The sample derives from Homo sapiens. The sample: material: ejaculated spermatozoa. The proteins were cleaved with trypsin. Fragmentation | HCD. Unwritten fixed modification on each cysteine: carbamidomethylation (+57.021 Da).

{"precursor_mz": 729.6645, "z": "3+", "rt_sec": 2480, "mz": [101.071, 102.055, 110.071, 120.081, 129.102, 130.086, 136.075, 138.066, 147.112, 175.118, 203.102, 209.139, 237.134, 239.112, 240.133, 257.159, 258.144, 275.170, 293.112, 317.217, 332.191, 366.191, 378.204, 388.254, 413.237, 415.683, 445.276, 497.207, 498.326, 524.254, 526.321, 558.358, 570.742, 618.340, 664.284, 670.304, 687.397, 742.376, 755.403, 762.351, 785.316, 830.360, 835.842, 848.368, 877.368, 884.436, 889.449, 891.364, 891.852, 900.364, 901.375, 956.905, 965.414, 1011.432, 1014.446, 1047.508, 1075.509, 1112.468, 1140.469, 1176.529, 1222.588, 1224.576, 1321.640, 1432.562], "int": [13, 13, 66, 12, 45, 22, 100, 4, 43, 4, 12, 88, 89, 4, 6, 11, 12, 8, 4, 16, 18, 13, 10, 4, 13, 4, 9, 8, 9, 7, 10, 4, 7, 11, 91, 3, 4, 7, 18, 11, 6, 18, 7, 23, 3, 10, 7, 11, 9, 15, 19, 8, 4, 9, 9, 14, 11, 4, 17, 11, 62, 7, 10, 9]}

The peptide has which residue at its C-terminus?
Lysine (K)

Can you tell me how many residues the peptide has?
It contains 18 residues.

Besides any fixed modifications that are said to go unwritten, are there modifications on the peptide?
No modification to report.

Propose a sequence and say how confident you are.
GRFMGDPSYEYEHTELQK
Reliability: 99%
Runners-up: none found

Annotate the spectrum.
101.071 is immonium Q; 102.055 is immonium E; 110.071 is immonium H; 120.081 is immonium F; 129.102 is y1-H2O; 130.086 is y1-NH3; 136.075 is immonium Y; 147.112 is y1; 239.112 is internal HT; 257.159 is y2-H2O; 258.144 is y2-NH3; 275.170 is y2; 293.112 is internal YE; 378.204 is y6(2+); 388.254 is y3; 415.683 is b8-H2O(2+); 497.207 is b9-H2O(2+); 524.254 is y8(2+); 570.742 is b10(2+); 618.340 is y5; 664.284 is b6; 670.304 is y10(2+); 755.403 is y6; 762.351 is y12(2+); 785.316 is b13(2+); 830.360 is b8-H2O; 835.842 is b14(2+); 848.368 is b8; 884.436 is y7; 891.364 is b15-H2O(2+); 891.852 is b15-NH3(2+); 900.364 is b15(2+); 956.905 is b16(2+); 1011.432 is b9; 1047.508 is y8; 1140.469 is b10; 1176.529 is y9; 1432.562 is b12

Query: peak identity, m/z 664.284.
The ion b6 gives the peak at m/z 664.284; it corresponds to the first 6 residues (GRFMGD), charge 1+.

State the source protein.
Radial spoke head protein 9 homolog (RSPH9, Q9H1X1), residues 101 to 118.